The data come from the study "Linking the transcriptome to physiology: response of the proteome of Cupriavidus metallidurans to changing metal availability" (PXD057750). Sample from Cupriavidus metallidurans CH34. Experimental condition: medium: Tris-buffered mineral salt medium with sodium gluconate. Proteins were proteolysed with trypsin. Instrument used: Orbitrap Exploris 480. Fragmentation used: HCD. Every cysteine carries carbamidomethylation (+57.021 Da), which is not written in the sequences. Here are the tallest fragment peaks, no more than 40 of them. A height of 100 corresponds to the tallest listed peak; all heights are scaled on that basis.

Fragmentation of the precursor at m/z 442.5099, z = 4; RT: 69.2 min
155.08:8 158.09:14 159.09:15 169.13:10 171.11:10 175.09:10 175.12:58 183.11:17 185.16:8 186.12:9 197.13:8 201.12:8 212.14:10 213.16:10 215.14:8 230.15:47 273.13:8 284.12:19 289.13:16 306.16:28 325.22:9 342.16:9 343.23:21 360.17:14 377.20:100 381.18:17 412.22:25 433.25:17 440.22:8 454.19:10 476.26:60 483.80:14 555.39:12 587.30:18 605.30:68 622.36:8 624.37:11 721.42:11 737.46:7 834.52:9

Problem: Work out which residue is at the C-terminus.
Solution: Arginine, written R.

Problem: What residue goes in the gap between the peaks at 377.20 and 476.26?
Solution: Taking the difference yields 99.06, in agreement with valine (V), residue mass 99.07.

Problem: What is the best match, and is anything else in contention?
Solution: TKIVLKPGEPVEVAMR
ID confidence: 0.99

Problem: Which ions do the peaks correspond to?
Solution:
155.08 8 PG internal
158.09 14 y1-NH3
159.09 15 n/a
169.13 10 PV-CO internal
171.11 10 VA internal
175.09 10 n/a
175.12 58 y1
183.11 17 n/a
185.16 8 IV-CO internal
186.12 9 n/a
197.13 8 PV internal
201.12 8 n/a
212.14 10 b2-H2O
213.16 10 IV internal
215.14 8 n/a
230.15 47 b2
273.13 8 n/a
284.12 19 PGE internal
289.13 16 y2-NH3
306.16 28 y2
325.22 9 b3-H2O
342.16 9 n/a
343.23 21 b3
360.17 14 y3-NH3
377.20 100 y3
381.18 17 PGEP internal
412.22 25 KPGE internal
433.25 17 n/a
440.22 8 n/a
454.19 10 n/a
476.26 60 y4
483.80 14 b9(2+)
555.39 12 b5
587.30 18 y5-H2O
605.30 68 y5
622.36 8 n/a
624.37 11 n/a
721.42 11 n/a
737.46 7 n/a
834.52 9 n/a

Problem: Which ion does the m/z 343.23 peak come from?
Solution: m/z 343.23, ion b3, the first 3 residues (TKI), charge 1+.

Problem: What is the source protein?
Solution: Small ribosomal subunit protein bS21A (rpsU1, Q1LKJ4), residues 2 to 17.

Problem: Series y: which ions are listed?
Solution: y1, y2, y3, y4 and y5.